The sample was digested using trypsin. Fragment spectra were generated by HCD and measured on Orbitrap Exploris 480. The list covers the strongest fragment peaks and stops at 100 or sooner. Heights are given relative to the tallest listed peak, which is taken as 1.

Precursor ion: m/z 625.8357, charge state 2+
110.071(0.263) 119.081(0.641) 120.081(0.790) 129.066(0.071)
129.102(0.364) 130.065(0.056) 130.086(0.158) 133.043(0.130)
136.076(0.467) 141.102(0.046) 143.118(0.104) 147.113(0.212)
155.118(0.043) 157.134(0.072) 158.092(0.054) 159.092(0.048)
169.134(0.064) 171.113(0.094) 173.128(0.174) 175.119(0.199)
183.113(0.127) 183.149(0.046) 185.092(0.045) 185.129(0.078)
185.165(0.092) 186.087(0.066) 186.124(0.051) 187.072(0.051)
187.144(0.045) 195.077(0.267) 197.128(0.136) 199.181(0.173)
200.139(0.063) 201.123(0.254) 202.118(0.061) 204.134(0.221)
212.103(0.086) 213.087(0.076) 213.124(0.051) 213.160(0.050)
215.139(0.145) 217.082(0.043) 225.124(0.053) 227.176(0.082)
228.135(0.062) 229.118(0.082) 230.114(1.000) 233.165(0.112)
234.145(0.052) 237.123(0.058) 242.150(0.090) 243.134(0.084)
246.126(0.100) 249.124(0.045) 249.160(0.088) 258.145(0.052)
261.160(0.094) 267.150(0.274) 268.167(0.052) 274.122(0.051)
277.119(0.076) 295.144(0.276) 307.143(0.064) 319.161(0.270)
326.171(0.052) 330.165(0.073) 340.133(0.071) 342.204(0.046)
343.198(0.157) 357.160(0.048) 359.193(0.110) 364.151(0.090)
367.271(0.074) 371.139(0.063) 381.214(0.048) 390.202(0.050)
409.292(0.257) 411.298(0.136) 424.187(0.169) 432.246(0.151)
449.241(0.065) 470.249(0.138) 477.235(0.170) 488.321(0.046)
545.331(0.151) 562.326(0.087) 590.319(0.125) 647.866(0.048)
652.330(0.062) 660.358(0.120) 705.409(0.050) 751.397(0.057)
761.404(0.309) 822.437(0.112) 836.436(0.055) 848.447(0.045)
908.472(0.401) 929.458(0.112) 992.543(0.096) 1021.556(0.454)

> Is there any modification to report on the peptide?
No modifications to list.

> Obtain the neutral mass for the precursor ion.
Applying (m/z − 1.00728) × 2 yields 1249.657 Da.

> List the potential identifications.
TQLFTDLIDGK
Estimated confidence: 99%

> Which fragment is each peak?
- 120.081: F immonium
- 129.102: y1-H2O
- 130.086: y1-NH3
- 147.113: y1
- 186.124: y2-H2O
- 202.118: a2
- 204.134: y2
- 212.103: b2-H2O
- 213.087: b2-NH3
- 230.114: b2
- 319.161: y3
- 326.171: b3-NH3
- 330.165: int. TDL
- 342.204: int. DLI
- 343.198: b3
- 364.151: int. FTD
- 432.246: y4
- 477.235: int. LFTD
- 545.331: y5
- 660.358: y6
- 761.404: y7
- 908.472: y8
- 1021.556: y9

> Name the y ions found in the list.
y1, y2, y3, y4, y5, y6, y7, y8 and y9.

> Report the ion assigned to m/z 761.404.
m/z 761.404 = y7; the last 7 residues (TDLIDGK), charge 1+.